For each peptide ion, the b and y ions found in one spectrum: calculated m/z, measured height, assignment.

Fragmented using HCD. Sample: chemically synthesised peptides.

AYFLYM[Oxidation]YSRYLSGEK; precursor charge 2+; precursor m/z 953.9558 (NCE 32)
* (147.113 22) "y1"
* (235.108 63) "b2"
* (276.155 8) "y2"
* (333.177 24) "y3"
* (382.176 100) "b3"
* (420.209 43) "y4"
* (495.260 23) "b4"
* (533.293 10) "y5"
* (606.281 1) "b9²⁺"
* (625.298 1) "y10²⁺"
* (658.324 7) "b5"
* (696.356 9) "y6"
* (706.829 12) "y11²⁺"
* (763.371 14) "y12²⁺"
* (836.906 22) "y13²⁺"
* (852.457 8) "y7"
* (918.437 5) "y14²⁺"
* (939.489 19) "y8"
* (1102.553 33) "y9"
* (1211.555 6) "b9"
* (1249.588 15) "y10"
* (1374.619 4) "b10"
* (1412.651 18) "y11"
* (1487.703 6) "b11"
* (1525.736 5) "y12"
* (1574.735 3) "b12"
* (1672.804 2) "y13"
* (1760.799 1) "b14"

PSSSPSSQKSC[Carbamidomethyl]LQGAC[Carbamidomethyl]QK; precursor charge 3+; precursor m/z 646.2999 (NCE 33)
* (147.113 9) "y1"
* (185.092 32) "b2"
* (272.124 11) "b3"
* (275.171 5) "y2"
* (359.156 15) "b4"
* (435.202 14) "y3"
* (506.239 6) "y4"
* (543.241 3) "b6"
* (563.261 35) "y5"
* (567.248 2) "b11²⁺"
* (590.284 8) "y10²⁺"
* (630.273 2) "b7"
* (691.319 16) "y6"
* (697.829 10) "y12²⁺"
* (741.345 12) "y13²⁺"
* (758.332 5) "b8"
* (789.872 100) "y14²⁺"
* (804.403 12) "y7"
* (833.388 30) "y15²⁺"
* (876.904 46) "y16²⁺"
* (886.427 3) "b9"
* (920.420 69) "y17²⁺"
* (964.434 11) "y8"
* (1051.466 29) "y9"
* (1179.561 9) "y10"

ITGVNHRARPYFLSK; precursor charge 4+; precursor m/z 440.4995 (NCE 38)
* (147.113 100) "y1"
* (215.139 19) "b2"
* (234.145 81) "y2"
* (347.229 8) "y3"
* (377.710 3) "y6²⁺"
* (455.761 3) "y7²⁺"
* (494.297 6) "y4"
* (515.620 22) "y13³⁺"
* (538.295 4) "b14³⁺"
* (549.302 23) "y14³⁺"
* (622.331 6) "b6"
* (637.859 11) "y10²⁺"
* (657.361 15) "y5"
* (694.881 14) "y11²⁺"
* (706.881 47) "b12²⁺"
* (744.415 6) "y12²⁺"
* (754.413 9) "y6"
* (772.926 18) "y13²⁺"
* (981.552 4) "y8"

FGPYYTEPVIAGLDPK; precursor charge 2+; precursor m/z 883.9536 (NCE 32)
* (147.113 7) "y1"
* (205.097 4) "b2"
* (244.166 100) "y2"
* (302.150 18) "b3"
* (359.193 10) "y3"
* (455.274 2) "y9²⁺"
* (465.213 11) "b4"
* (472.277 2) "y4"
* (529.298 24) "y5"
* (600.335 22) "y6"
* (628.277 8) "b5"
* (713.419 14) "y7"
* (729.324 2) "b6"
* (781.909 3) "y14²⁺"
* (858.367 3) "b7"
* (909.540 83) "y9"
* (1038.583 19) "y10"
* (1054.488 2) "b9"
* (1139.631 51) "y11"
* (1167.572 1) "b10"
* (1302.694 27) "y12"
* (1465.757 6) "y13"

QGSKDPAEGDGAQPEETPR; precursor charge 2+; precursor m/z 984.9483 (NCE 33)
* (175.119 4) "y1"
* (186.087 4) "b2"
* (272.172 15) "y2"
* (273.119 6) "b3"
* (373.219 19) "y3"
* (401.214 5) "b4"
* (502.262 12) "y4"
* (516.241 19) "b5"
* (631.305 3) "y5"
* (684.331 5) "b7"
* (727.331 15) "y14²⁺"
* (728.357 74) "y6"
* (784.845 1) "y15²⁺"
* (813.374 6) "b8"
* (848.892 8) "y16²⁺"
* (856.416 15) "y7"
* (870.395 1) "b9"
* (892.408 8) "y17²⁺"
* (920.919 6) "y18²⁺"
* (927.453 5) "y8"
* (984.474 76) "y9"
* (1099.501 9) "y10"
* (1113.481 6) "b12"
* (1156.523 45) "y11"
* (1241.539 6) "b13"
* (1285.566 16) "y12"
* (1356.603 9) "y13"
* (1453.655 100) "y14"
* (1568.682 12) "y15"

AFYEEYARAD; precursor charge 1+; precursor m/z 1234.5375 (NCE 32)
* (219.113 25) "b2"
* (361.183 17) "y3"
* (382.176 36) "b3"
* (432.220 27) "y4"
* (511.219 31) "b4"
* (595.283 80) "y5"
* (640.261 59) "b5"
* (724.326 62) "y6"
* (803.325 23) "b6"
* (1030.463 100) "b8"
* (1101.500 39) "b9"

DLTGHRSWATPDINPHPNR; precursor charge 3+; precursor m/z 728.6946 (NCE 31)
* (175.119 33) "y1"
* (310.667 38) "y5²⁺"
* (386.215 59) "y3"
* (477.233 8) "b8²⁺"
* (512.752 27) "b9²⁺"
* (530.270 51) "y9²⁺"
* (563.275 53) "b10²⁺"
* (580.794 10) "y10²⁺"
* (620.326 100) "y5"
* (669.315 65) "b12²⁺"
* (734.369 41) "y6"
* (782.879 14) "b14²⁺"
* (847.453 26) "y7"
* (927.959 26) "y16²⁺"
* (978.483 34) "y17²⁺"
* (1024.496 9) "b9"
* (1059.533 68) "y9"
* (1125.544 38) "b10"

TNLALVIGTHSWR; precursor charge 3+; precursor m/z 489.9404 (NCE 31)
* (175.119 6) "y1"
* (216.098 95) "b2"
* (293.148 10) "y4²⁺"
* (329.182 17) "b3"
* (343.672 6) "y5²⁺"
* (361.198 5) "y2"
* (372.183 24) "y6²⁺"
* (400.219 4) "b4"
* (428.725 65) "y7²⁺"
* (448.230 17) "y3"
* (478.259 43) "y8²⁺"
* (513.303 1) "b5"
* (534.801 36) "y9²⁺"
* (554.311 1) "b11²⁺"
* (570.320 26) "y10²⁺"
* (585.289 18) "y4"
* (612.372 1) "b6"
* (626.862 11) "y11²⁺"
* (683.883 1) "y12²⁺"
* (686.337 15) "y5"
* (743.358 100) "y6"
* (856.442 81) "y7"
* (955.511 24) "y8"
* (1068.595 6) "y9"
* (1139.632 2) "y10"

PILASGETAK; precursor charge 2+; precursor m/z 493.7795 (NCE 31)
* (147.113 11) "y1"
* (211.144 50) "b2"
* (218.150 3) "y2"
* (319.198 7) "y3"
* (324.228 13) "b3"
* (395.265 3) "b4"
* (505.262 6) "y5"
* (592.294 19) "y6"
* (663.331 37) "y7"
* (668.361 3) "b7"
* (776.415 100) "y8"
* (889.499 17) "y9"

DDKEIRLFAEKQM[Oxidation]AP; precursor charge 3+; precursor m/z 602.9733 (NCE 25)
* (116.071 63) "y1"
* (187.108 17) "y2"
* (231.061 8) "b2"
* (334.143 7) "y3"
* (359.156 4) "b3"
* (379.196 6) "b6²⁺"
* (435.738 4) "b7²⁺"
* (488.199 9) "b4"
* (509.272 9) "b8²⁺"
* (544.790 7) "b9²⁺"
* (603.819 100) "y10²⁺"
* (609.312 6) "b10²⁺"
* (660.361 28) "y11²⁺"
* (673.359 6) "b11²⁺"
* (724.882 46) "y12²⁺"
* (737.388 10) "b12²⁺"
* (788.929 23) "y13²⁺"
* (790.376 7) "y7"
* (810.906 19) "b13²⁺"
* (846.425 81) "b14²⁺"
* (846.443 81) "y14²⁺"

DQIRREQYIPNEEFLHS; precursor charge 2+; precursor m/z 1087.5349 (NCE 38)
* (243.109 100) "y2"
* (244.093 20) "b2"
* (356.193 16) "y3"
* (503.261 8) "y4"
* (513.278 12) "b4"
* (545.275 8) "b8²⁺"
* (601.817 10) "b9²⁺"
* (632.304 6) "y5"
* (669.379 12) "b5"
* (707.365 10) "b11²⁺"
* (771.887 28) "b12²⁺"
* (798.422 5) "b6"
* (836.408 75) "b13²⁺"
* (909.450 22) "y14²⁺"
* (909.942 33) "b14²⁺"
* (966.484 16) "b15²⁺"
* (972.442 24) "y8"
* (1030.021 29) "y16²⁺"
* (1035.014 13) "b16²⁺"
* (1089.544 6) "b8"